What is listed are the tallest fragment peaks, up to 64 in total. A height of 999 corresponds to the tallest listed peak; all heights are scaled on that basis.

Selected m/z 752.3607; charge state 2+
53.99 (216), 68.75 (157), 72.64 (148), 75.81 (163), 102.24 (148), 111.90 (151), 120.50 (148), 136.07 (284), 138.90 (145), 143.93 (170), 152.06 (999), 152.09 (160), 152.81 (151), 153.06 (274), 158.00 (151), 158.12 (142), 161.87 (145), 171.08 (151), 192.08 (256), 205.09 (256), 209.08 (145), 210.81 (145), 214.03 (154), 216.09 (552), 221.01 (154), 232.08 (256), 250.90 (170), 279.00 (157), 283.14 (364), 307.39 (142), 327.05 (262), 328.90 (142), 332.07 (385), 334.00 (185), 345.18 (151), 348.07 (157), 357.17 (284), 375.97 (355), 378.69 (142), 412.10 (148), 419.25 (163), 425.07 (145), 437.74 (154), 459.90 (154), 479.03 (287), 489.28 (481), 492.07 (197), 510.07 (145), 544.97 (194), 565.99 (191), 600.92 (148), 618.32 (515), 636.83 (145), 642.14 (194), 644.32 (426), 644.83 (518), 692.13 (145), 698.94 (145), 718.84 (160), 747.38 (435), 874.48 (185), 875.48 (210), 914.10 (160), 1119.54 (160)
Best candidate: TDPANMKQEAATAR
Probability correct: 90%
Other contenders: none in contention
Precursor error: -5.2 ppm
Cleavages seen: 5 of 13
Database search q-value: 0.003
Species: Chlamydomonas reinhardtii
Precursor neutral mass: 1502.707 Da
Order not shown by the fragments: T1-D2, P3-A4, N5-M6, K7-Q8, A10-R14
Peak annotations: 437.74 y_8 2+ | 489.28 y_5 | 618.32 y_6 | 644.32 y_12 2+ | 644.83 y_12 2+ iso1 | 874.48 y_8 | 1119.54 y_10

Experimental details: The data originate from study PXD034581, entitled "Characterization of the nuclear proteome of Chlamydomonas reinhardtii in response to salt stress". Organism(s): Chlamydomonas reinhardtii. Recorded for this sample: strain: CC-503 cw92 mt+; material: cells; extract: nuclear proteins; medium: TAP medium; time: 24 h. Protein digestion was performed with trypsin. Instrument used: maXis.